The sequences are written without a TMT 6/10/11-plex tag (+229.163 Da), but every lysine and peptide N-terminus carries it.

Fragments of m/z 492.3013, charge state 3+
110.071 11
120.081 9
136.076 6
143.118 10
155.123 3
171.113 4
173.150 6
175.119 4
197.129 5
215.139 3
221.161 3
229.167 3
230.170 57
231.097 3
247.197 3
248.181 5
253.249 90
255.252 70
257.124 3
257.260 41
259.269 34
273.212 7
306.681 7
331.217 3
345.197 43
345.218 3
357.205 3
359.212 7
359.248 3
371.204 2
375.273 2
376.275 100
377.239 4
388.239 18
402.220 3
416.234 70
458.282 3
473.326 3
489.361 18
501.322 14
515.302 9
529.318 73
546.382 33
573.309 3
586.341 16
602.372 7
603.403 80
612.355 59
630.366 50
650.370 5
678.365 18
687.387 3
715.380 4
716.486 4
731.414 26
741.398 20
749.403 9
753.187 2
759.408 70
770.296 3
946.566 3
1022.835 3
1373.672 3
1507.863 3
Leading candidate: DALTEIGGIK (confidence 0.99)
Modifications: only the fixed ones | Calculated mass: 1473.8808 Da | Intensity explained: 64% | Neutral mass: 1473.882 Da | Order not fixed by the main ion series: none
Peak labels: int IG-CO (143.118); int IG (171.113); int LT-H2O (197.129); int LT (215.139); tag ion (230.170); int TE (231.097); b1+ (345.197); y1-NH3+ (359.248); y1+ (376.275); a2+ (388.239); b2+ (416.234); y2+ (489.361); a3+ (501.322); b3+ (529.318); y3+ (546.382); a4+ (602.372); y4+ (603.403); b4-H2O+ (612.355); b4+ (630.366); y5+ (716.486); a5+ (731.414); b5-H2O+ (741.398); b5+ (759.408)

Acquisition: Organism(s): Lathyrus oleraceus subsp. oleraceus. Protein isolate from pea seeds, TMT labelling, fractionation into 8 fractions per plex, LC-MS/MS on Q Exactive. Sample conditions: material: seed protein isolate. The proteins had been digested by trypsin. Instrument = Q Exactive.